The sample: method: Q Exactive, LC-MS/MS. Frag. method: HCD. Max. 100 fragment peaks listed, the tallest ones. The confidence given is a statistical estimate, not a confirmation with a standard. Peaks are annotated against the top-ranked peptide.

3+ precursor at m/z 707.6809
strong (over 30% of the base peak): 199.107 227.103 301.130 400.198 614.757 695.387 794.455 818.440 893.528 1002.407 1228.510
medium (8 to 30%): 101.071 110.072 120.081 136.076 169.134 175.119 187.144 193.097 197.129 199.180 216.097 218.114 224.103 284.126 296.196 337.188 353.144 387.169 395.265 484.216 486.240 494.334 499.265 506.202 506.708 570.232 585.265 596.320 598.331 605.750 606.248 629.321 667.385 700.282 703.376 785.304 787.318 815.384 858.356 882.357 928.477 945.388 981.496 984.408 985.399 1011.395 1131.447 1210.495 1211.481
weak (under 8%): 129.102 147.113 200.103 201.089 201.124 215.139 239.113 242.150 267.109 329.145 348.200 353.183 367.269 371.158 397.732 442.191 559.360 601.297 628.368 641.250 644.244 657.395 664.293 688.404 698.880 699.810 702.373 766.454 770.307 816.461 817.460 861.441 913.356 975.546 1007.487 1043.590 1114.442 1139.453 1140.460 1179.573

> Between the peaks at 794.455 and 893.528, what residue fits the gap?
The difference is 99.073, which corresponds to valine (V), residue mass 99.068.

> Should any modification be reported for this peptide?
Negative.

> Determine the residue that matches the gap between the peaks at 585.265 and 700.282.
For a gap of 115.017, the match is aspartate (D), with residue mass 115.027.

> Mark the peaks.
imm. Q	101.071
imm. H	110.072
imm. Y	136.076
internal VP-CO	169.134
internal VP	197.129
internal PE-CO	199.107
y2-H2O	200.103
y2-NH3	201.089
internal GSA	216.097
y2	218.114
internal PE	227.103
internal TH	239.113
internal HE	267.109
y5-H2O 2+	284.126
internal VPV	296.196
b2	301.130
y3-H2O	329.145
b6 2+	348.200
internal PEGS	371.158
internal VPVV	395.265
b7 2+	397.732
b3	400.198
internal PEGSA	442.191
y4	484.216
internal PVVVV	494.334
y5	585.265
b5	596.320
y12-H2O 2+	605.750
y12-NH3 2+	606.248
y12 2+	614.757
y13 2+	664.293
b6	695.387
y6	700.282
b14-H2O 2+	702.373
y7-NH3	770.307
y7	787.318
b7	794.455
y8	858.356
b8	893.528
y9	945.388
y10-H2O	984.408
y10-NH3	985.399
y10	1002.407
b19-H2O 2+	1007.487
y11-NH3	1114.442
y11	1131.447
y12-H2O	1210.495
y12-NH3	1211.481
y12	1228.510

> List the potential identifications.
YHVPVVVVPEGSASDTHEQA
Confidence: high
Next best: n/a

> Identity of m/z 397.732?
m/z 397.732: b7 2+, the first 7 residues (YHVPVVV), charge 2+.

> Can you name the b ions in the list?
b2, b3, b5, b6, b7 and b8.

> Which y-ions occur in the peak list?
y2, y4, y5, y6, y7, y8, y9, y10, y11, y12 and y13.